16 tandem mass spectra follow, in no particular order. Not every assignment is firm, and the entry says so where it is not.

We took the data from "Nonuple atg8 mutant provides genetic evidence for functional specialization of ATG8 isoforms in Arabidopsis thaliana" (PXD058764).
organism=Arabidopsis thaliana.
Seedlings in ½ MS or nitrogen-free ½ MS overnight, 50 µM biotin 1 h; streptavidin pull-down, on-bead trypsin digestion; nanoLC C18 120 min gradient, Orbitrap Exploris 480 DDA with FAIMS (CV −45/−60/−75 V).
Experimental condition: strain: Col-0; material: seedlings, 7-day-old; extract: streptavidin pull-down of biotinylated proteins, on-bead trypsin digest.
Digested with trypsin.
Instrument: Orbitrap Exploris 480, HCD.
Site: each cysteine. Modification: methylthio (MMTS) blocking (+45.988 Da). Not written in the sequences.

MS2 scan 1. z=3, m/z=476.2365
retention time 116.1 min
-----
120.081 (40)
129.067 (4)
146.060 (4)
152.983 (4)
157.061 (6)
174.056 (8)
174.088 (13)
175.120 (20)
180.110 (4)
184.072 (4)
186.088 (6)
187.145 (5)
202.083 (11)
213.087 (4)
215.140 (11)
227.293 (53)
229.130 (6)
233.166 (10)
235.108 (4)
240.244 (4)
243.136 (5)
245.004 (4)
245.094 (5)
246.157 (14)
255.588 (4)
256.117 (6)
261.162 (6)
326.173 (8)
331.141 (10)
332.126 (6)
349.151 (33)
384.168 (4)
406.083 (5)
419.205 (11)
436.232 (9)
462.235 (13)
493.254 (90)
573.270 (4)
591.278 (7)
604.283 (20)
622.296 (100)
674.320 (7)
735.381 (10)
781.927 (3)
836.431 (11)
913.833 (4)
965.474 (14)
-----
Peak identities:
y1 175.120
y2 246.157
y3 436.232
y4 493.254
y5 622.296
y6 735.381
y7 836.431
y8 965.474
b2 202.083
b3 349.151
b4 462.235
b5 591.278
y2-17 229.130
y3-17 419.205
y5-18 604.283
b2-18 184.072
b3-18 331.141
b3-17 332.126
b5-18 573.270
b6-18 674.320
a2 174.088
internal TL-28 187.145
internal TL 215.140
internal FI-28 233.166
internal SF 235.108
internal IE 243.136
internal FI 261.162
immonium F 120.081
Top candidate: NSFIETLEGW(+3.99)AR
Estimated probability: 0.90
Precursor error: -0.8 ppm

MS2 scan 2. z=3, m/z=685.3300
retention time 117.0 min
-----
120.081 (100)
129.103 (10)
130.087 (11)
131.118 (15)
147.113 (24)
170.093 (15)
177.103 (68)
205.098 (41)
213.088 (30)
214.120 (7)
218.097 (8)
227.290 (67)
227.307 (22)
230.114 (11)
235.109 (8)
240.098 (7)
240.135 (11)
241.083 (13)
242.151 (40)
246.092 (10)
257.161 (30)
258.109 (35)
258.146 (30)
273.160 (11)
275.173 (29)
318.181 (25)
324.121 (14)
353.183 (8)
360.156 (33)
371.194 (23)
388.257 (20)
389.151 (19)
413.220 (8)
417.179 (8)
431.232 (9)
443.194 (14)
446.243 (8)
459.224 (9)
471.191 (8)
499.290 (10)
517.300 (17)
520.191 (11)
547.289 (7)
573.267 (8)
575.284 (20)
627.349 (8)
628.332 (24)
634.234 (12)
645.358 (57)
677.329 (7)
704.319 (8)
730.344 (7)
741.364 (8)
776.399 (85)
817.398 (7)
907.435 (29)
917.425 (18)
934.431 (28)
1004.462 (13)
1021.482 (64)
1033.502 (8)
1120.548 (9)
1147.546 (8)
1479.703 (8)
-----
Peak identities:
y1 147.113
y2 275.173
y3 388.257
y4 517.300
y5 645.358
y6 776.399
y7 907.435
y8 1021.482
y9 1120.548
y12 1479.703
b2 205.098
b3 318.181
b4 446.243
b5 575.284
b8 934.431
b9 1033.502
b10 1147.546
y1-18 129.103
y1-17 130.087
y2-18 257.161
y2-17 258.146
y4-18 499.290
y5-18 627.349
y5-17 628.332
y8-17 1004.462
a2 177.103
a5 547.289
internal PD 213.088
internal VN 214.120
internal NM-28 218.097
internal QQ(+0.98)-28 230.114
internal LQ 242.151
internal NM 246.092
internal QQ(+0.98) 258.109
internal PDF 360.156
internal LQQ(+0.98) 371.194
internal MQE 389.151
internal PDFV 459.224
internal MMQE 520.191
internal PDFVN 573.267
immonium F 120.081
Top candidate: GFLQQ(+0.98)PDFVNMMQEIQK
Estimated probability: 0.90
Not ruled out: GFLQ(+0.98)QPDFVNMMQEIQK (confidence 0.05)
The site of the modification is ambiguous.
Precursor error: +1.6 ppm

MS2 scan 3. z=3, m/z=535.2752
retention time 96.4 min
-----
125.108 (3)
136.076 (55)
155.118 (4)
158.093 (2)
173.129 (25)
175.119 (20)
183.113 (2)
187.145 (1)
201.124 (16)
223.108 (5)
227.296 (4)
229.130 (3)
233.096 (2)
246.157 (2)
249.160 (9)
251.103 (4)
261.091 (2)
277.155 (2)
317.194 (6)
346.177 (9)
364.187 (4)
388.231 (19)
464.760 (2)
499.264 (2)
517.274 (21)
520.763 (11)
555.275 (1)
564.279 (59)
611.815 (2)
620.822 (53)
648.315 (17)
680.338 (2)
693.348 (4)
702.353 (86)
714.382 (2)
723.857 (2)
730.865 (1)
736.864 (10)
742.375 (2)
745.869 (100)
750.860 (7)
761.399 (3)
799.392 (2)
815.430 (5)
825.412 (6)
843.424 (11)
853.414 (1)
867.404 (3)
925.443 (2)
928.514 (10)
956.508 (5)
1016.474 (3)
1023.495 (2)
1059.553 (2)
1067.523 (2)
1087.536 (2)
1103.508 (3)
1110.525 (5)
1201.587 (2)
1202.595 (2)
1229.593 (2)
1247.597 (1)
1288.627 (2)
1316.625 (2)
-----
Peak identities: none made
Top candidate: no peptide assigned

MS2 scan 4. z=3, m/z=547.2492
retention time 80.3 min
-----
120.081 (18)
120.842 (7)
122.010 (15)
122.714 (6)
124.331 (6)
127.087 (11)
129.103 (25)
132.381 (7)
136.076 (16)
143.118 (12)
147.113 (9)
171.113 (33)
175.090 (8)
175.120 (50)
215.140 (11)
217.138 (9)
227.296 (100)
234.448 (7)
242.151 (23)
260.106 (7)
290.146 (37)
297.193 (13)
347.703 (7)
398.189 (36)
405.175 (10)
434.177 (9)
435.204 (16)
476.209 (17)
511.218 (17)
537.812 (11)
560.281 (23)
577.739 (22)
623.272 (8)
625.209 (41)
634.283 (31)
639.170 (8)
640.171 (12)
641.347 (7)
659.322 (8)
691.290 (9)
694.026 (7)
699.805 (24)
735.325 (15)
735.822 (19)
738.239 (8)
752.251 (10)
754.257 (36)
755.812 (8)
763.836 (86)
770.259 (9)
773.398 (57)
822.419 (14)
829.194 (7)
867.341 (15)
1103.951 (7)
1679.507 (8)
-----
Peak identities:
y1 175.120
y3 435.204
y6 773.398
y9^2 577.739
y10^2 634.283
y11^2 699.805
y12^2 735.325
y13^2 763.836
b2 171.113
b3 242.151
y5-17 659.322
y11-17^2 691.290
a2 143.118
internal GAM 260.106
y12^2 M+1 735.822
Top candidate: LGAMLDEDPQLMER + a sodium ion in place of a proton (+21.982 Da) (site open)
Estimated probability: 0.90

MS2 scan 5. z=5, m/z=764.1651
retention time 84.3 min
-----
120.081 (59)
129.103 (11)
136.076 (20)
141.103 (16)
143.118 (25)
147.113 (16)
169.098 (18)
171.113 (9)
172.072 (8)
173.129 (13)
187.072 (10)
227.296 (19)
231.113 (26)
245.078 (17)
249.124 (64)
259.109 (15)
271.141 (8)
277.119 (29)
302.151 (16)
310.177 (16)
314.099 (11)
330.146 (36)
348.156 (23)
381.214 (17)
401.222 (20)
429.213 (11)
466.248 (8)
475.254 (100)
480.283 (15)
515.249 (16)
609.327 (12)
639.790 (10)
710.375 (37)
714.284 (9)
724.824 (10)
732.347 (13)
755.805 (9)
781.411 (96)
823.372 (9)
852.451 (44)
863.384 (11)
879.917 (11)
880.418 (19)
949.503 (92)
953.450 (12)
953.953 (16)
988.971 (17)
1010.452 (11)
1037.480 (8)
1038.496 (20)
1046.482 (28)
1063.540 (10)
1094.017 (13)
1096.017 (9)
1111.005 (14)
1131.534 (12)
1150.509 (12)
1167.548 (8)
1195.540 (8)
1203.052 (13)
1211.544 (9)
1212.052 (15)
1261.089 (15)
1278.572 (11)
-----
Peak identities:
y1 147.113
y2 310.177
y3 381.214
y4 480.283
y5 609.327
y6 710.375
y7 781.411
y8 852.451
y9 949.503
y9^2 475.254
y10 1063.540
b2 277.119
b3 348.156
y1-18 129.103
y9-18^2 466.248
b2-18 259.109
b3-18 330.146
b4-18 429.213
b22-17^2 1261.089
a2 249.124
internal PA-28 141.103
internal AV-28 143.118
internal PA 169.098
internal AV 171.113
internal GN 172.072
internal VGN 271.141
immonium F 120.081
immonium Y 136.076
Top candidate: EFAVGNVETHFIEHHKSDLFAD(+14.02)ESNPAATEVAYK
Estimated probability: 0.10
Not ruled out: EFAVGNVETHFIEHHK(+14.02)SDLFADESNPAATEVAYK (confidence 0.10); EFAVGNVETHFIEHHKSD(+14.02)LFADESNPAATEVAYK (confidence 0.05); EFAVGNVETHFIEHHKSDLFADE(+14.02)SNPAATEVAYK (confidence 0.05)
The site of the modification is ambiguous.

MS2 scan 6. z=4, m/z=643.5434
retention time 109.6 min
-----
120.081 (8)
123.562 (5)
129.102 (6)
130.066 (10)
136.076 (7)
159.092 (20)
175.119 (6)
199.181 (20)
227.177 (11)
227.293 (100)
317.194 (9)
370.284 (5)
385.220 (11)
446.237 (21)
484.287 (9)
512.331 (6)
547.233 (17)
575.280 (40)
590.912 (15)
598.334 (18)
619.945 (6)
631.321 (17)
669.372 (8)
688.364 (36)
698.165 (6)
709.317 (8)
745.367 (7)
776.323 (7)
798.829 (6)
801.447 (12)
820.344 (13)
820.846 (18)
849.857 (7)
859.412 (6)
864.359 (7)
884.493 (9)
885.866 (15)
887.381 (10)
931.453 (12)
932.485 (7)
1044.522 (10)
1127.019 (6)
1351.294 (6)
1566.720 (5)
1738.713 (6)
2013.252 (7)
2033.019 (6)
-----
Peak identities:
y1 175.119
y3 317.194
y4 446.237
y5 575.280
y6 688.364
y7 801.447
y8 932.485
y11^2 631.321
y15^2 887.381
b3 385.220
b4 484.287
b5 598.334
b6 669.372
b14^2 820.344
b15^2 885.866
b2-17^2 120.081
internal IL-28 199.181
internal IL 227.177
b14^2 M+1 820.846
Top candidate: RVEVNAEDEETTVEMILEEAAR plus a calcium ion in place of two protons (+37.947 Da), site not determined
Estimated probability: 0.90

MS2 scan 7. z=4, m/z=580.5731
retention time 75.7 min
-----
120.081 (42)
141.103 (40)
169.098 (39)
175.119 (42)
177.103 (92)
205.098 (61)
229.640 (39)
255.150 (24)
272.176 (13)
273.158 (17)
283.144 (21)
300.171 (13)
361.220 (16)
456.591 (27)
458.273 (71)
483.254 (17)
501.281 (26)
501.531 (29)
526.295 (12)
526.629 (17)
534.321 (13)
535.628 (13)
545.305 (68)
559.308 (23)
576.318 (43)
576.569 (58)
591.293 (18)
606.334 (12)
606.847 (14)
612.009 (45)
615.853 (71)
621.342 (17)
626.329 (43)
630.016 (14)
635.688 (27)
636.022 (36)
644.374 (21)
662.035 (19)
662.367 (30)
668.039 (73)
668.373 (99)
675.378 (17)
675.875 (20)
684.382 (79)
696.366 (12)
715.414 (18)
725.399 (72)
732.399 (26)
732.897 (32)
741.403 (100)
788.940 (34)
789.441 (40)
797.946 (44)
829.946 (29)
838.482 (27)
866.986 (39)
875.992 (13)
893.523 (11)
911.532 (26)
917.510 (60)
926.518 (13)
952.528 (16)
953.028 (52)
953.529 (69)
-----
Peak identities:
y1 175.119
y3 361.220
y4 458.273
y4^2 229.640
y5 545.305
y5^2 273.158
y6 644.374
y7 715.414
y9 911.532
y10^2 534.321
y11^2 615.853
y12^2 684.382
y12^3 456.591
y13^2 741.403
y14^2 797.946
y16^2 875.992
y17^2 917.510
y17^3 612.009
y18^2 953.028
y18^3 635.688
y19^3 668.039
y19^4 501.281
b2 205.098
b7 626.329
b8 725.399
b9 838.482
b10 952.528
b15^3 535.628
b16^3 559.308
b18^3 621.342
y9-18 893.523
y11-18^2 606.847
y12-18^2 675.378
y12-17^2 675.875
y13-18^2 732.399
y13-17^2 732.897
y14-18^2 788.940
y16-18^2 866.986
b3-18 300.171
b13-17^2 696.366
b16-17^2 829.946
a2 177.103
precursor-17^4 576.318
internal PA-28 141.103
internal PA 169.098
immonium F 120.081
y19^4 M+1 501.531
precursor-17^4 M+1 576.569
y18^3 M+1 636.022
y19^3 M+1 668.373
y14-18^2 M+1 789.441
y18^2 M+1 953.529
Top candidate: GFLPAT(-18.01)GVLNHYRPVAVSPSVR
Estimated probability: 0.75

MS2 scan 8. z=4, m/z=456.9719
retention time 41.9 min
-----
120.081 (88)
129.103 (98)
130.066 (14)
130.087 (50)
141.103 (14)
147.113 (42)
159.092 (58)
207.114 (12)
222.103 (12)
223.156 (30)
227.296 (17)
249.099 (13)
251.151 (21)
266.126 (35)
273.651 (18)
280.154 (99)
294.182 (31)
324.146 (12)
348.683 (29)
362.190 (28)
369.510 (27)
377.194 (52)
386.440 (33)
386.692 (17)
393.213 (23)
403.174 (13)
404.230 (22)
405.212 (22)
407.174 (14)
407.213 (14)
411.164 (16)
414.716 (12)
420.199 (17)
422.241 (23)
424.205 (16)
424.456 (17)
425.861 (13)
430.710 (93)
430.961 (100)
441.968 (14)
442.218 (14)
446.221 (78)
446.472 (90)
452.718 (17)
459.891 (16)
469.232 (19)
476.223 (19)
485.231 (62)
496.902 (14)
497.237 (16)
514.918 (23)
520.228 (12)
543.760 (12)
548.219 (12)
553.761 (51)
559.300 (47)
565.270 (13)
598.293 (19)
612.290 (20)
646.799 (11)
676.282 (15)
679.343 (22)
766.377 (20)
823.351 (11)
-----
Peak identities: none made
Top candidate: not identified

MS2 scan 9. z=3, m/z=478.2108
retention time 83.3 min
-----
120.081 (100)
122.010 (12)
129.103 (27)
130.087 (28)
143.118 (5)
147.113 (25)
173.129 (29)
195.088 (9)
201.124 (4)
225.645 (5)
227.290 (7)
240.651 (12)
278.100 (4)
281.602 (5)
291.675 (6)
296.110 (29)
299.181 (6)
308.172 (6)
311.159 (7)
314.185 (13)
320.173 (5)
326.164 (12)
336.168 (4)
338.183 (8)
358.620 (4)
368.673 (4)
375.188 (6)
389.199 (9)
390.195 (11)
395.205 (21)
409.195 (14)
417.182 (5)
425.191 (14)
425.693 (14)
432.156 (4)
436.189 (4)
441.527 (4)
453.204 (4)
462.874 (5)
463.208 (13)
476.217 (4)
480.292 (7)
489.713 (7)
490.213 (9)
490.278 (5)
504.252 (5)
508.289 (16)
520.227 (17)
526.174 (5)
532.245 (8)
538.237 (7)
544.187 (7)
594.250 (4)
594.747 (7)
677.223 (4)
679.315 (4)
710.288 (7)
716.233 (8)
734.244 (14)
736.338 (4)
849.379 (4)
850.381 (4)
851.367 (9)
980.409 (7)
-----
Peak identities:
y1 147.113
y2 296.110
y3 409.195
y4 538.237
y5 677.223
y6 734.244
b2 201.124
b3 338.183
y1-18 129.103
y1-17 130.087
y2-18 278.100
y4-18 520.227
y6-18 716.233
y6-18^2 358.620
y7-18^2 432.156
b3-18 320.173
a2 173.129
immonium F 120.081
Top candidate: SLHTLFGDELCK + an aluminium ion in place of three protons (+23.958 Da) (site open)
Estimated probability: 0.90

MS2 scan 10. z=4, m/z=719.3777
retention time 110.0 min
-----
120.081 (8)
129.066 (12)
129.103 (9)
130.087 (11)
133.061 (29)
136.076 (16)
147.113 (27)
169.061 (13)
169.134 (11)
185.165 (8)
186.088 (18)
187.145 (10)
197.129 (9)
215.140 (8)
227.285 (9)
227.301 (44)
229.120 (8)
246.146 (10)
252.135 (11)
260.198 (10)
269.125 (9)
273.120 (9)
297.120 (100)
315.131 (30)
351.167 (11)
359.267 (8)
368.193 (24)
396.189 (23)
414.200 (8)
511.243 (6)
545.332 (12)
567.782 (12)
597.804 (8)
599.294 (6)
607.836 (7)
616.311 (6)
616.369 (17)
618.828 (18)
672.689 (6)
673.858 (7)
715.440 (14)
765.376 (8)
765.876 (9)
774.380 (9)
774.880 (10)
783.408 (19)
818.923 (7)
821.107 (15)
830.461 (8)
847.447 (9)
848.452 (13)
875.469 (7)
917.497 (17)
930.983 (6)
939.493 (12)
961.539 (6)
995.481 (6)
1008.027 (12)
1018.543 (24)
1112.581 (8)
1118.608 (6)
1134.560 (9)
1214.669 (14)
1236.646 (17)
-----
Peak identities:
y1 147.113
y2 260.198
y3 359.267
y5 545.332
y6 616.369
y7 715.440
y8 830.461
y9 917.497
y10 1018.543
y12 1214.669
y12^2 607.836
y16^2 818.923
y17^2 875.469
y18^2 939.493
y19^2 1008.027
y22^3 783.408
y23^3 821.107
b3 315.131
b4 414.200
b14^2 774.380
y1-18 129.103
y1-17 130.087
y18-17^2 930.983
b2-18 169.061
b3-18 297.120
b4-18 396.189
b14-18^2 765.376
internal AG 129.066
internal PV-28 169.134
internal GQ 186.088
internal PV 197.129
internal EV 229.120
immonium Y 136.076
b14-18^2 M+1 765.876
b14^2 M+1 774.880
Top candidate: EGQVIGYLHQLGTELPVTSDVAGEVLK with a sodium ion in place of a proton (+21.982 Da) (unlocalised)
Estimated probability: 0.90

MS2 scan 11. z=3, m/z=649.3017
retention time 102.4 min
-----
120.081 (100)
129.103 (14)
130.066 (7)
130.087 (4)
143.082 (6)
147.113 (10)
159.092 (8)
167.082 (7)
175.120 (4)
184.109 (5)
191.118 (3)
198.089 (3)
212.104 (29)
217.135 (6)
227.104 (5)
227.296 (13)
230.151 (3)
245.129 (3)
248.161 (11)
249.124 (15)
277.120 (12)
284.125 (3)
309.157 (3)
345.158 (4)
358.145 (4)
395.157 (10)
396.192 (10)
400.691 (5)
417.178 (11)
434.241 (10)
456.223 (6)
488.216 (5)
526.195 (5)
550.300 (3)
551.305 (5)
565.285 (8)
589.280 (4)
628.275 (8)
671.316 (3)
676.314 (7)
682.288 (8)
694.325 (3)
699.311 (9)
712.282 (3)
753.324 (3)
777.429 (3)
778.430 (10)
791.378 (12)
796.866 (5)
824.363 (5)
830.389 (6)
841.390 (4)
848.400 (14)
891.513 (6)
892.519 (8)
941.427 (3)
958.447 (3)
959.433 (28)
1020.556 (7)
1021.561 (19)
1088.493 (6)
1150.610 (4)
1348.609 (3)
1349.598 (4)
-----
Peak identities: none made
Top candidate: not identified

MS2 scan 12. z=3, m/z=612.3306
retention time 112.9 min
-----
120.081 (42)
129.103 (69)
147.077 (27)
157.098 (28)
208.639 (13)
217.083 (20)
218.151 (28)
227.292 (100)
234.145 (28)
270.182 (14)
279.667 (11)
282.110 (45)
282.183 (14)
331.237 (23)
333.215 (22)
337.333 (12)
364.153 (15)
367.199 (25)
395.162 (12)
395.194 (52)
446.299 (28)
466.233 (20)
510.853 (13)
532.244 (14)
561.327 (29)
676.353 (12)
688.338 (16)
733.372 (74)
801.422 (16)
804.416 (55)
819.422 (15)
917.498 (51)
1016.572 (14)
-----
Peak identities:
y2 234.145
y3 333.215
y4 446.299
y5 561.327
y6 676.353
y7 733.372
y8 804.416
y9 917.498
y10 1016.572
b2 157.098
b3 270.182
b8 819.422
b8-18 801.422
a2 129.103
internal SE 217.083
internal SEF 364.153
immonium F 120.081
Top candidate: GVLSVSEFVLAGDN(+0.98)LVSK
Estimated probability: 0.99
Precursor error: -1.3 ppm

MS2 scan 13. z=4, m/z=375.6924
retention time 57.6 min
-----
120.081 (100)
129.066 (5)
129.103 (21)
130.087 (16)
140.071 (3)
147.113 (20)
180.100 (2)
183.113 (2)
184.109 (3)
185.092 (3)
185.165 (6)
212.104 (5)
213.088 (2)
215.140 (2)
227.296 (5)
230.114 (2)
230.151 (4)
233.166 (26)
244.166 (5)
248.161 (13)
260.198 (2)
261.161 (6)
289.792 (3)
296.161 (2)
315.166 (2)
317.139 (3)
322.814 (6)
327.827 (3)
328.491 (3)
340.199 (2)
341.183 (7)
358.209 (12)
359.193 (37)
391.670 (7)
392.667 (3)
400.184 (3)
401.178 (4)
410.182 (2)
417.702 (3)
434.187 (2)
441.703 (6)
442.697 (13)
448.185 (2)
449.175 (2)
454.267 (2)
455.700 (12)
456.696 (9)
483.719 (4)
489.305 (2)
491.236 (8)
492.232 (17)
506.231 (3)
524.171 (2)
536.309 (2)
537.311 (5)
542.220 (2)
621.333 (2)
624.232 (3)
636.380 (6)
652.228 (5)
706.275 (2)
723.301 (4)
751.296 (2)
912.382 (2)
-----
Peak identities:
y1 147.113
y2 248.161
y4 489.305
b2 261.161
b4 542.220
b7 912.382
y1-18 129.103
y1-17 130.087
y2-18 230.151
y3-18 358.209
y3-17 359.193
y3-17^2 180.100
a2 233.166
internal QT-18 212.104
internal QT 230.114
internal E(+23.96)QQN 524.171
immonium F 120.081
Top candidate: FLEQQNQVLQTK and an aluminium ion in place of three protons (+23.958 Da), position not fixed by the fragments
Estimated probability: 0.90

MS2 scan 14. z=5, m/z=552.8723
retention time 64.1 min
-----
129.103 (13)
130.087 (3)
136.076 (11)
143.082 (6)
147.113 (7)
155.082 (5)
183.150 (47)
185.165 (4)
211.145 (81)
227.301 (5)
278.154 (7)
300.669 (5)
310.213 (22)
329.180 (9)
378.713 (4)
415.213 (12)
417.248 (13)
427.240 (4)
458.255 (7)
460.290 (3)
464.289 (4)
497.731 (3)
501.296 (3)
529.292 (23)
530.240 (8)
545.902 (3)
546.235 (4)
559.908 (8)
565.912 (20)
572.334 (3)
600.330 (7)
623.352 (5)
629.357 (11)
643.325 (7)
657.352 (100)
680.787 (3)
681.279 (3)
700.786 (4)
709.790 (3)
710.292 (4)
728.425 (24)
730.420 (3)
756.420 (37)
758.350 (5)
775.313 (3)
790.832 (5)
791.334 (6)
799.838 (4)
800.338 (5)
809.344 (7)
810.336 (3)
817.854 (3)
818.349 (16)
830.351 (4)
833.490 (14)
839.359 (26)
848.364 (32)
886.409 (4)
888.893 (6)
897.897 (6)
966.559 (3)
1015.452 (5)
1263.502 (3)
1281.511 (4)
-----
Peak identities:
y1 147.113
y2 278.154
y3 415.213
y4 530.240
y5 643.325
y6 758.350
y7 886.409
y8 1015.452
y13^2 799.838
y14^2 848.364
y14^3 565.912
y15^2 897.897
b4 458.255
b5 529.292
b6 600.330
b6^2 300.669
b7 657.352
b7^2 329.180
b8 756.420
b8^2 378.713
b9^2 427.240
b10 966.559
y1-18 129.103
y1-17 130.087
y11-18^2 680.787
y11-17^2 681.279
y13-18^2 790.832
y14-18^2 839.359
y15-18^2 888.893
a5 501.296
a6 572.334
a7 629.357
a8 728.425
internal AA 143.082
internal PG 155.082
internal PL-28 183.150
internal PL 211.145
internal VPL 310.213
internal PLVPG 464.289
immonium Y 136.076
y13-18^2 M+1 791.334
y13^2 M+1 800.338
Top candidate: RIMGAAGVPLVPGYH(+15.99)GH(+15.99)EQDIDHMK
Estimated probability: 0.30
Not ruled out: RIMGAAGVPLVP(+15.99)GYHGH(+15.99)EQDIDHMK (confidence 0.05)
The site of the modification is ambiguous.

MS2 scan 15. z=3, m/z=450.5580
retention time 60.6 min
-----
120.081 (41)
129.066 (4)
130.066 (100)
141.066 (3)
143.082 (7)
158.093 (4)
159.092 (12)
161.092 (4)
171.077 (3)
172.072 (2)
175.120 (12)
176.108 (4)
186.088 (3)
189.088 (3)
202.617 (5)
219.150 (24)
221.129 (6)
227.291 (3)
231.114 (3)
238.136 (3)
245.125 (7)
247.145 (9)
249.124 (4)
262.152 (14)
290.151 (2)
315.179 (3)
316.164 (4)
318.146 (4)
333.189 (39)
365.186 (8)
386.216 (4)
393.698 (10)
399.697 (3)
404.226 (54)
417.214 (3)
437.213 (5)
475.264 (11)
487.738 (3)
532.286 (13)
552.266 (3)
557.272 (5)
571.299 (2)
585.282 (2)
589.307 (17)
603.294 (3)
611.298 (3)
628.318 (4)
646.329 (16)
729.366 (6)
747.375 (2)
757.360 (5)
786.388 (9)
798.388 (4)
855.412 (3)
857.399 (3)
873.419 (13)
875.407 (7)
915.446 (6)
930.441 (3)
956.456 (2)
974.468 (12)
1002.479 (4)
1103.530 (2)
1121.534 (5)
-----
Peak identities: none made
Top candidate: none found

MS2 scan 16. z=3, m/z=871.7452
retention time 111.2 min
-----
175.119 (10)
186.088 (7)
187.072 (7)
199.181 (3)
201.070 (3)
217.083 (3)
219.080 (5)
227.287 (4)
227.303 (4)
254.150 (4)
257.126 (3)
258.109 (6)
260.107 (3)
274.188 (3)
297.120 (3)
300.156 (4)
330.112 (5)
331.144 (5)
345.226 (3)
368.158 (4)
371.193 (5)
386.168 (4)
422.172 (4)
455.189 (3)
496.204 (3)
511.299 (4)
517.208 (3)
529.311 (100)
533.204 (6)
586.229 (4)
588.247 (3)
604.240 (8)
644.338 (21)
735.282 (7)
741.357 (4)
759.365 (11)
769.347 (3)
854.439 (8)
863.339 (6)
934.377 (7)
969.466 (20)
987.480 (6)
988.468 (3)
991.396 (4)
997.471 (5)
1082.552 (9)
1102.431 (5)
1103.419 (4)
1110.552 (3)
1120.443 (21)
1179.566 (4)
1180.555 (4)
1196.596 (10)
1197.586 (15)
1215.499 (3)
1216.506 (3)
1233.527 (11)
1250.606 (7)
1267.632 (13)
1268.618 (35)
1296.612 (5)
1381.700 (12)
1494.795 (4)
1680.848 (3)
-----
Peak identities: none made
Top candidate: not identified